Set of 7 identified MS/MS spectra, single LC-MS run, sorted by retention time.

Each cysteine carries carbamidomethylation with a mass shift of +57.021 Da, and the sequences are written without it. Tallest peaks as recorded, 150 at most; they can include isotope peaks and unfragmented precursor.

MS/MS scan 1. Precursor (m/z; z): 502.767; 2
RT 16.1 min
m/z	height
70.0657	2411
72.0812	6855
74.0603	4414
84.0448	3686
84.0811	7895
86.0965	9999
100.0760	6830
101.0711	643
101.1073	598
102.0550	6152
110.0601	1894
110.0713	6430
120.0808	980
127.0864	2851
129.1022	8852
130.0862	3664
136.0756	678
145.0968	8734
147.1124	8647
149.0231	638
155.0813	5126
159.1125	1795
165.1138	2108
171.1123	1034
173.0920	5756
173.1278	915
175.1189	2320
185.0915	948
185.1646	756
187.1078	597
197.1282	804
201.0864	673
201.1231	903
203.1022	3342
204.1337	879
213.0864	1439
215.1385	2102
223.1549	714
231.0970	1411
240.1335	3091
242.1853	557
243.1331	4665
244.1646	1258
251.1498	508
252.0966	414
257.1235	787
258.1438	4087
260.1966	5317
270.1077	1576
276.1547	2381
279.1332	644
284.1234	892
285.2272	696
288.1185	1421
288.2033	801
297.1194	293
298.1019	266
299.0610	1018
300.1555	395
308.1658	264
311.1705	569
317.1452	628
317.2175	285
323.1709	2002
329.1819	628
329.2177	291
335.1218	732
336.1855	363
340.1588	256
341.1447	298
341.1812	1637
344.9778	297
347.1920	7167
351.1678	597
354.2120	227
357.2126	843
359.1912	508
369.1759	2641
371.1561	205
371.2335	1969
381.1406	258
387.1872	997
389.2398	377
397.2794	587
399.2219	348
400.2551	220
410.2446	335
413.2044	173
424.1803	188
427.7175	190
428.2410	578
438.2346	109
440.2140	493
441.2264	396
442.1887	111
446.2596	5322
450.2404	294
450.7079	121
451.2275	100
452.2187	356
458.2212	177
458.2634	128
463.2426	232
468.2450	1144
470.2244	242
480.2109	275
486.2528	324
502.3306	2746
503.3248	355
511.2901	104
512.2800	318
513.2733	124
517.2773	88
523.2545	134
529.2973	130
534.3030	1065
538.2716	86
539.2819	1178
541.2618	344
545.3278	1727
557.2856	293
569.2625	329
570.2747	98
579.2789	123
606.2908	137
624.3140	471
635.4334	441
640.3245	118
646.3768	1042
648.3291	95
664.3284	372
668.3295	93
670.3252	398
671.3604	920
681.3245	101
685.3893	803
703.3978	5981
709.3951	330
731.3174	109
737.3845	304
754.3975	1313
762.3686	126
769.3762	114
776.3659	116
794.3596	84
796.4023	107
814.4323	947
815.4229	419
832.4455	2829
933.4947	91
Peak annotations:
m/z 147.1124: y1
m/z 276.1547: y2
m/z 347.1920: y3
m/z 446.2596: y4
m/z 545.3278: y5
m/z 646.3768: y6
m/z 703.3978: y7
m/z 832.4455: y8
m/z 933.4947: y9
m/z 173.0920: b2
m/z 129.1022: y1-H2O
m/z 130.0862: y1-NH3
m/z 258.1438: y2-H2O
m/z 329.1819: y3-H2O
m/z 685.3893: y7-H2O
m/z 814.4323: y8-H2O
m/z 155.0813: b2-H2O
m/z 284.1234: b3-H2O
m/z 341.1447: b4-H2O
m/z 442.1887: b5-H2O
m/z 541.2618: b6-H2O
m/z 640.3245: b7-H2O
m/z 145.0968: a2
m/z 270.1077: internal-TEG-H2O
m/z 288.1185: internal-TEG
m/z 300.1555: internal-VAE
m/z 357.2126: internal-GTVV
m/z 387.1872: internal-EGTV
m/z 399.2219: internal-VVAE
m/z 72.0812: imm. V
m/z 74.0603: imm. T
m/z 84.0448: imm. E-H2O
m/z 84.0811: imm. K-NH3
m/z 101.1073: imm. K
m/z 102.0550: imm. E
ID: ATEGTVVAEK - confident
Modified residues: none
Bonds covered: 9 of 9
Protein: Proteasome subunit beta (G4VSW3)

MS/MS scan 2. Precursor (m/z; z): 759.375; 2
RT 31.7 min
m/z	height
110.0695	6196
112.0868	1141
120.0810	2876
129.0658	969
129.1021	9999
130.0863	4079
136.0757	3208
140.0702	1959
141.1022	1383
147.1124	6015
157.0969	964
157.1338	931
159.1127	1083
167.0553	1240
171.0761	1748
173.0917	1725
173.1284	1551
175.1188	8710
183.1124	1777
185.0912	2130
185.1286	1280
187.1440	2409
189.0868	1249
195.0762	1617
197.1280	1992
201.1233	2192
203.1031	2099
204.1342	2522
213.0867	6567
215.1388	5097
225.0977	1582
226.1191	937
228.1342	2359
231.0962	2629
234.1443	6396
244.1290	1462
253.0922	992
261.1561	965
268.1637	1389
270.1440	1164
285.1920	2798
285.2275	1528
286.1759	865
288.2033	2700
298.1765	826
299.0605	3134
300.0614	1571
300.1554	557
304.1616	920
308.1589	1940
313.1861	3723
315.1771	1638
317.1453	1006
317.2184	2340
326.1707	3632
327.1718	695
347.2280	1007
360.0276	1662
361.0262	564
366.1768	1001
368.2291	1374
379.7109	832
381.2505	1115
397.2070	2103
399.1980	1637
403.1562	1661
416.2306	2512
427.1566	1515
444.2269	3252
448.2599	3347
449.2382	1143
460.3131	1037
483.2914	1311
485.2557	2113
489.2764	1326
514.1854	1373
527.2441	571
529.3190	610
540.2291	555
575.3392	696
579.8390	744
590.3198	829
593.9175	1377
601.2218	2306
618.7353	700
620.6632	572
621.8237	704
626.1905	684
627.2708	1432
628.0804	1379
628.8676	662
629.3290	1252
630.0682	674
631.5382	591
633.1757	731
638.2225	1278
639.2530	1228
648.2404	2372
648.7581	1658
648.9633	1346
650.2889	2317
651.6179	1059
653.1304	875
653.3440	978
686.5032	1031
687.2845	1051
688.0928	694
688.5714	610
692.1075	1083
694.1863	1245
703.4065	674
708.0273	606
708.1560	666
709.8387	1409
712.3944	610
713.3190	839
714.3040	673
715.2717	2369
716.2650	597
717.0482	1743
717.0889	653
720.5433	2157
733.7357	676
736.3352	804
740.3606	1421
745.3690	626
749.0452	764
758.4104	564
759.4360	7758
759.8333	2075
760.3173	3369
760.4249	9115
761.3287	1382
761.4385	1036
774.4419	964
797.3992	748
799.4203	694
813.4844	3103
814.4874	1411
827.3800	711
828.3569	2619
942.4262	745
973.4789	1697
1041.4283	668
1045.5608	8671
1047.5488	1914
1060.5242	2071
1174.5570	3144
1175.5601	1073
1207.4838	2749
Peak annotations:
m/z 147.1124: y1
m/z 234.1443: y2
m/z 347.2280: y3
m/z 460.3131: y4
m/z 575.3392: y5
m/z 712.3944: y6
m/z 799.4203: y7
m/z 1060.5242: y10
m/z 1174.5570: y11
m/z 231.0962: b2
m/z 129.1021: y1-H2O
m/z 130.0863: y1-NH3
m/z 213.0867: b2-H2O
m/z 326.1707: b3-H2O
m/z 527.2441: b5-H2O
m/z 203.1031: a2
m/z 366.1768: internal-HDI
m/z 427.1566: internal-SSHD
m/z 110.0695: imm. H
m/z 327.1718: b3-H2O isotope
m/z 1175.5601: y11 isotope
ID: ETINSSSSHDIISK - confident
Modified residues: none
Bonds covered: 10 of 13
Protein: SHSP domain-containing protein (A0A3Q0KMU8)

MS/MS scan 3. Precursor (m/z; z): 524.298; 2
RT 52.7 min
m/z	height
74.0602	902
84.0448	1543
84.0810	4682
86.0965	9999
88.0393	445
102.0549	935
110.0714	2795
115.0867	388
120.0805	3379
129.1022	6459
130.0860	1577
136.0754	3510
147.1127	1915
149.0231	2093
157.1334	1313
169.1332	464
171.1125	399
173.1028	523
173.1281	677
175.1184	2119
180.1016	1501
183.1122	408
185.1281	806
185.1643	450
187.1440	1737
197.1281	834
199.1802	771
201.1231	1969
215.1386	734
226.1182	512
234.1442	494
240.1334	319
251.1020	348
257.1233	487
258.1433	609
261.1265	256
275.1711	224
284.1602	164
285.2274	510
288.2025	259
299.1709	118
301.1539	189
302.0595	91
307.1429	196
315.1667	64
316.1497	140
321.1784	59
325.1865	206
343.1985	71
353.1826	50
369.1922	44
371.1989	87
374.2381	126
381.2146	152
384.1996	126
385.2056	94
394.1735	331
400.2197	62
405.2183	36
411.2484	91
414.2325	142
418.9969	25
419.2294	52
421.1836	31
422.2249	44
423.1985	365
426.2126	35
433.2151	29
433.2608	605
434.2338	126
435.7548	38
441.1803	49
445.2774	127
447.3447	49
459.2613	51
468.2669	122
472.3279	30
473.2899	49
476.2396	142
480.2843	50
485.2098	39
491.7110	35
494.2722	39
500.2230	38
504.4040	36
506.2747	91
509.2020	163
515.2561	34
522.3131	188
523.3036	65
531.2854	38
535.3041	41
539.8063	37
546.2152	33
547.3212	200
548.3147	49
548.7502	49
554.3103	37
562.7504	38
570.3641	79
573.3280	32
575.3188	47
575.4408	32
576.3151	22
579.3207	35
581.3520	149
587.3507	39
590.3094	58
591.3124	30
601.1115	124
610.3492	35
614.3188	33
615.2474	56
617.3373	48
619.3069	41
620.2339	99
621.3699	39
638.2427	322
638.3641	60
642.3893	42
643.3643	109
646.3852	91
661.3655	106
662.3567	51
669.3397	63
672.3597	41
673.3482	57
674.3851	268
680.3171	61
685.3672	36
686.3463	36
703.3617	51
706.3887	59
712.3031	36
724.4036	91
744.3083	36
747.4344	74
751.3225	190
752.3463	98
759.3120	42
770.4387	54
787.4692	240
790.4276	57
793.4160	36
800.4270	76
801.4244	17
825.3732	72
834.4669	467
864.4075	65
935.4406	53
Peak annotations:
m/z 147.1127: y1
m/z 275.1711: y2
m/z 374.2381: y3
m/z 445.2774: y4
m/z 573.3280: y5
m/z 674.3851: y6
m/z 787.4692: y7
m/z 261.1265: b2
m/z 129.1022: y1-H2O
m/z 130.0860: y1-NH3
m/z 258.1433: y2-NH3
m/z 770.4387: y7-NH3
m/z 197.1281: b2-CH4SO
m/z 299.1709: internal-QAV
m/z 325.1865: internal-LTQ-H2O
m/z 343.1985: internal-LTQ
m/z 400.2197: internal-TQAV
m/z 414.2325: internal-LTQA
m/z 74.0602: imm. T
m/z 84.0448: imm. Q-NH3
m/z 84.0810: imm. K-NH3
m/z 86.0965: imm. L/I
ID: LM[+15.9949]LTQAVQK - confident
Modified residues: oxidation on M2
Bonds covered: 7 of 8
Protein: Eukaryotic translation initiation factor 3 subunit H (A0A3Q0KV84)
Likely interfering peptide: LALIEDSCK, 2+, precursor 524.77. Ions: b2 185.1281, y2 307.1429, y3 394.1735, y4 509.2020, y5 638.2427, y7 864.4075

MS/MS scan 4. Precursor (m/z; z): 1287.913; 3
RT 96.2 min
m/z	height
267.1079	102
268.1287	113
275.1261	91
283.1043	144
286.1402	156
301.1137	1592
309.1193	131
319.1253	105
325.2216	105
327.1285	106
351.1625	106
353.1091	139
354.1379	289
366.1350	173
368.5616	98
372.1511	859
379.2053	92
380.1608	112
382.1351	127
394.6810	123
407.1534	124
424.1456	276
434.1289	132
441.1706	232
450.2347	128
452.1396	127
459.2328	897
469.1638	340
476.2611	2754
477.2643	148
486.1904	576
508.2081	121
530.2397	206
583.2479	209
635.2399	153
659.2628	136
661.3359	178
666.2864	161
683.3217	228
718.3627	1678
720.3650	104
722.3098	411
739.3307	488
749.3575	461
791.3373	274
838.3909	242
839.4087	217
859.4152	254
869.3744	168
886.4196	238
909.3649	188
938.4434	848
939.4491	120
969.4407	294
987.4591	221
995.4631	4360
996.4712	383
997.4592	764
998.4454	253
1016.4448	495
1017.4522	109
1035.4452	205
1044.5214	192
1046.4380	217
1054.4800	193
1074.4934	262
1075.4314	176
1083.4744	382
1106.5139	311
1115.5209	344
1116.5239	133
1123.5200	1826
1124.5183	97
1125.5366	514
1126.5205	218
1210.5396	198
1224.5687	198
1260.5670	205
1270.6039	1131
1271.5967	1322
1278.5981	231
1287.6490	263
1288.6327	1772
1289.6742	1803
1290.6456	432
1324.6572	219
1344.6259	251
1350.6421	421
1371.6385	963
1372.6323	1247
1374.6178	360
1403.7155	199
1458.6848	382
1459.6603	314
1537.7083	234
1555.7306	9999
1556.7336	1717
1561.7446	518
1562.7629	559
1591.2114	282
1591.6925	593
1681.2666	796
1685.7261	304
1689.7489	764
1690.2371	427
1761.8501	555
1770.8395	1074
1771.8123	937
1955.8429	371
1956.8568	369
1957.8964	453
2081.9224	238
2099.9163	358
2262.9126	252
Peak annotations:
m/z 379.2053: y3
m/z 476.2611: y4
m/z 661.3359: y6
m/z 718.3627: y7
m/z 938.4434: y9
m/z 995.4631: y10
m/z 1123.5200: y11
m/z 1270.6039: y12
m/z 1371.6385: y13
m/z 1458.6848: y14
m/z 1555.7306: y15
m/z 1770.8395: y17
m/z 301.1137: b3
m/z 372.1511: b4
m/z 486.1904: b5
m/z 583.2479: b6
m/z 739.3307: b8
m/z 838.3909: b9
m/z 1046.4380: b21++
m/z 459.2328: y4-NH3
m/z 1106.5139: y11-NH3
m/z 1537.7083: y15-H2O
m/z 2081.9224: y21-NH3
m/z 1374.6178: y26-NH3++
m/z 283.1043: b3-H2O
m/z 354.1379: b4-H2O
m/z 469.1638: b5-NH3
m/z 722.3098: b8-NH3
m/z 268.1287: internal-PST-H2O
m/z 275.1261: internal-HH
m/z 286.1402: internal-PST
m/z 477.2643: y4 isotope
m/z 939.4491: y9 isotope
m/z 996.4712: y10 isotope
m/z 1124.5183: y11 isotope
m/z 1271.5967: y12 isotope
m/z 1372.6323: y13 isotope
m/z 1556.7336: y15 isotope
ID: DGQANPVGVGSDHHTQYAAGESQPSTFQGGYGGQPGFR - fairly confident
Modified residues: none
Bonds covered: 18 of 37
Protein: Calcium channel flower (A0A3Q0KIV7)

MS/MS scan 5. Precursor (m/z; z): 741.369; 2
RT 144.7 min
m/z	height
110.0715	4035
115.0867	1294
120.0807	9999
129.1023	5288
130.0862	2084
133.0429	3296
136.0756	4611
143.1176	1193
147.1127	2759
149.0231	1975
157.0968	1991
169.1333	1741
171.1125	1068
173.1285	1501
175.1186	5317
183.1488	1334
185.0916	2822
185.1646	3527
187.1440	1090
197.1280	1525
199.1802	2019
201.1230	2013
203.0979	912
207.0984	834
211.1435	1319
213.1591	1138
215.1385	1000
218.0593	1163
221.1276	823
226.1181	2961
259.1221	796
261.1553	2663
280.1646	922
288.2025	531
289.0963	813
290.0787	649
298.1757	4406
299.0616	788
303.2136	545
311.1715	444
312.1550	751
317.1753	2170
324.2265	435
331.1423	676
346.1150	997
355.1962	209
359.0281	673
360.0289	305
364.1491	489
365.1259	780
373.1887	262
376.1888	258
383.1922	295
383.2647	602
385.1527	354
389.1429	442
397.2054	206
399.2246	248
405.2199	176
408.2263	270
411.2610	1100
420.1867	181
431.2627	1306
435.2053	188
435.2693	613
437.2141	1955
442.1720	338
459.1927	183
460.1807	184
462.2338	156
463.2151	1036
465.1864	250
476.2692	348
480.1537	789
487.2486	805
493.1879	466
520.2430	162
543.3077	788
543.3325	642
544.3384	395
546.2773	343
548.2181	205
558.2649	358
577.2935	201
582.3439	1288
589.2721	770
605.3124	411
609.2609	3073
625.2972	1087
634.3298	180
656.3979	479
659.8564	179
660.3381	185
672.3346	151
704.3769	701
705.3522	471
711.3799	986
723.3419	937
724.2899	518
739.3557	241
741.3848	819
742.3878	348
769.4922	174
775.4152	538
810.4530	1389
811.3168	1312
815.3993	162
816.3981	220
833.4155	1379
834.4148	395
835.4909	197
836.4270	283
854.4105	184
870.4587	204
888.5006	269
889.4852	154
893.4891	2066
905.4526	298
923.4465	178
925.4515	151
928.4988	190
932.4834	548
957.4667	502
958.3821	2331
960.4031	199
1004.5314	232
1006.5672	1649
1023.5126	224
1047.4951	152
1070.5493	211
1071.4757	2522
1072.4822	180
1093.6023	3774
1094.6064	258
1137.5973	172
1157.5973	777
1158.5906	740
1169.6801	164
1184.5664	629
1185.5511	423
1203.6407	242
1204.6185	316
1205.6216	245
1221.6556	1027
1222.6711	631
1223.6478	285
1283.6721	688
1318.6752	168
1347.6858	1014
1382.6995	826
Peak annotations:
m/z 175.1186: y1
m/z 437.2141: y3
m/z 609.2609: y5
m/z 724.2899: y6
m/z 811.3168: y7
m/z 958.3821: y8
m/z 1071.4757: y9
m/z 1184.5664: y10
m/z 185.0916: b2
m/z 298.1757: b3
m/z 411.2610: b4
m/z 420.1867: y3-NH3
m/z 280.1646: b3-H2O
m/z 157.0968: a2
m/z 383.2647: a4
m/z 324.2265: internal-PLI
m/z 463.2151: internal-IFSD
m/z 120.0807: imm. F
m/z 1072.4822: y9 isotope
ID: SPLIIFSDGDFDR - confident
Modified residues: none
Bonds covered: 9 of 12
Protein: Putative aldehyde dehydrogenase (G4VN20)
Likely interfering peptide: VPQSLM[+15.9949]VEFFIR, 2+, precursor 741.40. Ions: b2 197.1280, y2 288.2025, y3 435.2693, b6 672.3346, y5 711.3799, y6 810.4530, y9 1157.5973

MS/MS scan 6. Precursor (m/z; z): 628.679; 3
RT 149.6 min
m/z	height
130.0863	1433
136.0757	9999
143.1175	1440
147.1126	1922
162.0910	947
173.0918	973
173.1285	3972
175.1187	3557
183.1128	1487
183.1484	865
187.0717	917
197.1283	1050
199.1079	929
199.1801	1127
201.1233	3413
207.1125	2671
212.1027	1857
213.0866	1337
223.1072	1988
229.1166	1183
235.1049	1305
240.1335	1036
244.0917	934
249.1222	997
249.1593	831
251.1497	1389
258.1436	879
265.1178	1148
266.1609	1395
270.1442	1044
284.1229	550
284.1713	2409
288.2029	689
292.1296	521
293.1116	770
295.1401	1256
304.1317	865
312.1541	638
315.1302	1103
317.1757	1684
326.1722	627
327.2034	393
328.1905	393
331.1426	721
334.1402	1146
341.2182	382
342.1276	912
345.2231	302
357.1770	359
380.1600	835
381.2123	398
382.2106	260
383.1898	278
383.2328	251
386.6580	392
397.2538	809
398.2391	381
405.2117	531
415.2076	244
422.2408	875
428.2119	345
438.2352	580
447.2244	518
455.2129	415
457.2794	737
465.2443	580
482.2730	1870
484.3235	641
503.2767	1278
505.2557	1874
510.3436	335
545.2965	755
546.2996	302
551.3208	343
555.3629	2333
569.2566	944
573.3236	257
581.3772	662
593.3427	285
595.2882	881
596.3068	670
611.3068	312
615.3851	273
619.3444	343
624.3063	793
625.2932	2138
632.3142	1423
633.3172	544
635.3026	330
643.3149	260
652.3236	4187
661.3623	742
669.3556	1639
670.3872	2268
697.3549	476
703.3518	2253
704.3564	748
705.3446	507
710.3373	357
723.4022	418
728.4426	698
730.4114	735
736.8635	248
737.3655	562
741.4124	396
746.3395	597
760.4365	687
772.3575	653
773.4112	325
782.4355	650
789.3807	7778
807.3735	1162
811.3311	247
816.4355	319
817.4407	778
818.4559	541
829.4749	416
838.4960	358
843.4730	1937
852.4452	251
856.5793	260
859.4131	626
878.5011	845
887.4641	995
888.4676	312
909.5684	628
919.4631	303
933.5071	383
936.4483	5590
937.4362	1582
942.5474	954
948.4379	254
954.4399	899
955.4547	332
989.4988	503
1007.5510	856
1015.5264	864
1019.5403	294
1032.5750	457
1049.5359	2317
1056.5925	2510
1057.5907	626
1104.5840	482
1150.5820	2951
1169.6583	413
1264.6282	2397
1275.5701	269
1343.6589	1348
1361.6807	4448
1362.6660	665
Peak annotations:
m/z 147.1126: y1
m/z 284.1713: y2
m/z 397.2538: y3
m/z 510.3436: y4
m/z 581.3772: y5
m/z 728.4426: y6
m/z 843.4730: y7
m/z 422.2408: y7++
m/z 942.5474: y8
m/z 1056.5925: y9
m/z 1169.6583: y10
m/z 201.1233: b2
m/z 130.0863: y1-NH3
m/z 266.1609: y2-H2O
m/z 183.1128: b2-H2O
m/z 270.1442: b3-H2O
m/z 383.2328: b4-H2O
m/z 697.3549: b7-H2O
m/z 173.1285: a2
m/z 1057.5907: y9 isotope
ID: VTSIADQLNVDFALIHK - confident
Modified residues: none
Bonds covered: 11 of 16
Protein: ribose-phosphate diphosphokinase (G4VE33)

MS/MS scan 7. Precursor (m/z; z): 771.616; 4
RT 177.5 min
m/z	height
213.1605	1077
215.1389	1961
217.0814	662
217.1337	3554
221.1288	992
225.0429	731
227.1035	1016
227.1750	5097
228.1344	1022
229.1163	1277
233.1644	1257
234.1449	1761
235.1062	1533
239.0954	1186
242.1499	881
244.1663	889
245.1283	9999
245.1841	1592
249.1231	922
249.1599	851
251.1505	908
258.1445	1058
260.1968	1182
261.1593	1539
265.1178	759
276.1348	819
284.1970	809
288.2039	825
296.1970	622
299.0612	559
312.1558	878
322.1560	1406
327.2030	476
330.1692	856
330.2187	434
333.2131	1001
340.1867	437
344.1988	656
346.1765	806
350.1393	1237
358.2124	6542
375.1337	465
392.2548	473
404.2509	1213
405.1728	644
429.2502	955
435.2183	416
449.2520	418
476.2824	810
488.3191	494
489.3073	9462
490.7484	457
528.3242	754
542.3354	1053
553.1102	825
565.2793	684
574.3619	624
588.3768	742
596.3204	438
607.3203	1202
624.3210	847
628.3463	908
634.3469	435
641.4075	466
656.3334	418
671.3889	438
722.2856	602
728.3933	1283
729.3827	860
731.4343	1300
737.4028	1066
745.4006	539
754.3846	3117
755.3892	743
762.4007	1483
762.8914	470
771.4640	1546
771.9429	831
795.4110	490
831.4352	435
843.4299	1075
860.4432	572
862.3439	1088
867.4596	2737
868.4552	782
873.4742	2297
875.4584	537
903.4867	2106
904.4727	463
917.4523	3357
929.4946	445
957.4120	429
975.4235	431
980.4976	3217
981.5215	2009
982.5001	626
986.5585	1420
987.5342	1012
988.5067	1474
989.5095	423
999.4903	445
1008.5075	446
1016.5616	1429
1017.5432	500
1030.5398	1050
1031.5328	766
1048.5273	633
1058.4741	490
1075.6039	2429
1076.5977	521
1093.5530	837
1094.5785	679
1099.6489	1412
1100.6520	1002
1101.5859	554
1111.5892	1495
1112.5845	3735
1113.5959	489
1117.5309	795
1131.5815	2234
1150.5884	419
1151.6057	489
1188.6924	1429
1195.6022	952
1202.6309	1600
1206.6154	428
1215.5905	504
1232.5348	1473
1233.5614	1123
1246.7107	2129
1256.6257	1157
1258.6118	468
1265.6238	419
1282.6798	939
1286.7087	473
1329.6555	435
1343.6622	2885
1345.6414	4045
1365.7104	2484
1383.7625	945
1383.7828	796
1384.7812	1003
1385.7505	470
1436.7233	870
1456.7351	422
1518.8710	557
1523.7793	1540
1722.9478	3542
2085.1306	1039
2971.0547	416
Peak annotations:
m/z 260.1968: y2
m/z 728.3933: y6
m/z 843.4299: y7
m/z 490.7484: y8++
m/z 1093.5530: y9
m/z 1256.6257: y10
m/z 1343.6622: y11
m/z 1456.7351: y12
m/z 862.3439: b8
m/z 975.4235: b9
m/z 957.4120: b9-H2O
m/z 1058.4741: b10-H2O
ID: GDTDKDETLTFQEFISYIHDTETHLK - fairly confident
Modified residues: none
Bonds covered: 10 of 25
Protein: Mitochondrial carrier protein-related (G4VEN7)
Likely interfering peptide: IIVTYPELHFLINNAGLAVSK, 3+, precursor 771.44. Ions: b2 227.1750, y2 234.1449, y3 333.2131, y4 404.2509, y9 873.4742, y10 986.5585, y11 1099.6489, y12 1246.7107, y13 1383.7828, y16 1722.9478

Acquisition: organism=Schistosoma mansoni. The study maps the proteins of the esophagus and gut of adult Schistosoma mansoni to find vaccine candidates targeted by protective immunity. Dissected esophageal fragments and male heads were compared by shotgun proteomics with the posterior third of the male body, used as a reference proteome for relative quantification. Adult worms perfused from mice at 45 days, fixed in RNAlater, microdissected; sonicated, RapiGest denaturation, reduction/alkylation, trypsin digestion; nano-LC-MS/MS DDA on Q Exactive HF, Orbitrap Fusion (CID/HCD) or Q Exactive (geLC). The sample: material: male head; time: adult, 45 days after mouse infection; sex: male. Proteins were cut into peptides with trypsin.